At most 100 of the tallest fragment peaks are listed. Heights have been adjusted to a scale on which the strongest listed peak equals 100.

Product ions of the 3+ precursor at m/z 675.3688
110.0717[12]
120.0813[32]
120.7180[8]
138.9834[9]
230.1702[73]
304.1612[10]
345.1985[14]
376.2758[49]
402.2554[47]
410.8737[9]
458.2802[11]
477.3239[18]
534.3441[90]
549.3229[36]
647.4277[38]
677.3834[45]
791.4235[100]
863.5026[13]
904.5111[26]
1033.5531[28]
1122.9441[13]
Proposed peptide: [TMT6plex]-TAFQNIEQSELGTK[TMT6plex]
Posterior probability: 0.99
Theoretical neutral mass: 2023.0992 Da
Neutral mass: 2023.085 Da
Peak annotations:
ion	m/z
b5	791.42
y3	534.34
cleaved tag	230.17
y1	376.28
b2	402.26
b4	677.38
y4	647.43
b3	549.32
immonium F	120.08
b7	1033.55
b6	904.51
y2	477.32
y6	863.50

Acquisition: The specimen is from Danio rerio. Enzyme used for proteolysis: trypsin. Instrument: Q Exactive.